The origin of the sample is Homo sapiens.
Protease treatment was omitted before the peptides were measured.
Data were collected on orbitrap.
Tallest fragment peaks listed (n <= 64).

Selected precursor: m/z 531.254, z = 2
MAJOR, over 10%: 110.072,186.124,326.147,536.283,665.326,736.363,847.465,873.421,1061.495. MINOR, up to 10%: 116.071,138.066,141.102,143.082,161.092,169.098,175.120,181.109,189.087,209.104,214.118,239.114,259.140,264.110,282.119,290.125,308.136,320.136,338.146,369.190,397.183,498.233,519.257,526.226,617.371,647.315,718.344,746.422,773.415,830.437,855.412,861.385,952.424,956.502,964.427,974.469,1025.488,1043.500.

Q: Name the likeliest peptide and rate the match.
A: STHAEPYTR
Confidence: secure

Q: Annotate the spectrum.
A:
imm(H): 110.072
a2: 161.092
y1: 175.120
int HA-28: 181.109
b2: 189.087
int HA: 209.104
int TH: 239.114
y2-17: 259.140
b3-18: 308.136
int HAE-18: 320.136
b3: 326.147
int HAE: 338.146
a4: 369.190
b4: 397.183
a5: 498.233
y4-17: 519.257
b5: 526.226
y4: 536.283
y5-18: 647.315
y5: 665.326
y6: 736.363
y7-18: 855.412
y7: 873.421
y8: 974.469
p: 1061.495

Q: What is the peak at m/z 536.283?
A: The peak at m/z 536.283 is y4: the last 4 residues (PYTR), charge 1+.

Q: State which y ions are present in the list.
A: y1, y4, y5, y6, y7 and y8.